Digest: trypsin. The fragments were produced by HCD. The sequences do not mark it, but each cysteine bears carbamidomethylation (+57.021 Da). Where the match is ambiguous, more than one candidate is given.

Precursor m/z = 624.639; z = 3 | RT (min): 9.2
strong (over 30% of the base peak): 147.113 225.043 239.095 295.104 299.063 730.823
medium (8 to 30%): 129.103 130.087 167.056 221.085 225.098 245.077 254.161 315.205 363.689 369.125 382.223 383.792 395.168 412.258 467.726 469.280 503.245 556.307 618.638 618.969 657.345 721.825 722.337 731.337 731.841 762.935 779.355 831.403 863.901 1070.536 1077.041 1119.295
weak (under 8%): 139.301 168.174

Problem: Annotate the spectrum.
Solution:
- y1-18, 129.103
- y1-17, 130.087
- y1, 147.113
- SH internal, 225.098
- b2, 254.161
- y3, 315.205
- b6-18^2, 363.689
- b3, 382.223
- y4, 412.258
- y5, 469.280
- b9^2, 503.245
- y6, 556.307
- p-18^3, 618.638
- p-17^3, 618.969
- b5, 657.345
- b14-18^2, 721.825
- b14^2, 730.823
- b15^2, 779.355
- b7, 831.403

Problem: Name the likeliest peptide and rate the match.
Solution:
* RPQFQSSSSSSHSGPPAK 99%

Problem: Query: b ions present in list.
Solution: b2, b3, b5, b7, b9, b14 and b15.